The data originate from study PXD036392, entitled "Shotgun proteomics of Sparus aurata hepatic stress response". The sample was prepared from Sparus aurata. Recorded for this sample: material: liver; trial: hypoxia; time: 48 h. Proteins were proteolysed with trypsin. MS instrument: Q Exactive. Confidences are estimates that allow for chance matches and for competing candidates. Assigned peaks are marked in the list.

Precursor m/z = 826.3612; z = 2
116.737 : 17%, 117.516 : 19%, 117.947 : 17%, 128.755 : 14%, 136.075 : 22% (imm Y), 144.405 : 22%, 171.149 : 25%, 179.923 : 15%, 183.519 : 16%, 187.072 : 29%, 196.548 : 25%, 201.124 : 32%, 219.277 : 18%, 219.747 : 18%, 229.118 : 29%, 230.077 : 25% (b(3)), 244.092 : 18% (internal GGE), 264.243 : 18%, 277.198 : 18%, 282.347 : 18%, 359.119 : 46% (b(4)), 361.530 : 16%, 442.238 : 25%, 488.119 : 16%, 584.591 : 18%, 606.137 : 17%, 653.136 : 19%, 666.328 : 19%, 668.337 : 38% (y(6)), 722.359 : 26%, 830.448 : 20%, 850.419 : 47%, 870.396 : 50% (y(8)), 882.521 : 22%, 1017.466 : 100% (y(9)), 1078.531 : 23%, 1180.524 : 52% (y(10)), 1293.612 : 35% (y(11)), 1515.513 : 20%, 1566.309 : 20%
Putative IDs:
1. DGGELYFSDVYSSGR, probability 0.90
Formula: C72H102N18O27
Theoretical neutral mass: 1650.7162 Da
Mass error: -5.0 ppm
Source protein: Arsenite methyltransferase (AS3MT, A0A671TWS0)
Residues: 220-234
Measured neutral mass: 1650.708 Da